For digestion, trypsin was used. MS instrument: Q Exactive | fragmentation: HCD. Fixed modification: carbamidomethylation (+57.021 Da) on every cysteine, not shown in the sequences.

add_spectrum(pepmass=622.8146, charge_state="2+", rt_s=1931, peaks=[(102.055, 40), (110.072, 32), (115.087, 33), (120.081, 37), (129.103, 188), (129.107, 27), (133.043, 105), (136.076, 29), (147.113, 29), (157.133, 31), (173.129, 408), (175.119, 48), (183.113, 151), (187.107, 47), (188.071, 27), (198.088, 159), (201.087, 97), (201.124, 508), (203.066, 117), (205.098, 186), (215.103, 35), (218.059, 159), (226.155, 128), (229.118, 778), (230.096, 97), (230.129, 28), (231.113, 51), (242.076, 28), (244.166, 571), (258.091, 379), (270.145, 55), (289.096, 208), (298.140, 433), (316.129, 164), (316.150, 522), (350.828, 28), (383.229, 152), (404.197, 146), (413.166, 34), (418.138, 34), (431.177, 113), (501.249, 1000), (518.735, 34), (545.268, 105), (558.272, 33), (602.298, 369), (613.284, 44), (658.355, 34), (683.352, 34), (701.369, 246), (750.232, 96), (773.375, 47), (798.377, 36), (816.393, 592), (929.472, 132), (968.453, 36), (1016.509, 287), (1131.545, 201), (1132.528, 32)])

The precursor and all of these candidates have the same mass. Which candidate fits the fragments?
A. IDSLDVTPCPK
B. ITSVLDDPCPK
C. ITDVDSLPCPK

Option: A; peptide: IDSLDVTPCPK. The number of matched b and y ions is 12 for A, 5 for B and 7 for C.

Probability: 0.99
Peaks accounted for:
  147.113 y1
  244.166 y2
  404.197 y3
  501.249 y4
  602.298 y5
  701.369 y6
  816.393 y7
  929.472 y8
  1016.509 y9
  1131.545 y10
  229.118 b2
  316.150 b3
  129.103 y1-H2O
  226.155 y2-H2O
  683.352 y6-H2O
  798.377 y7-H2O
  298.140 b3-H2O
  201.124 a2
  187.107 int. DV-CO
  203.066 int. DS
  215.103 int. DV
  230.096 int. PC-CO
  258.091 int. PC
  431.177 int. DSLD
  133.043 C(cam) immonium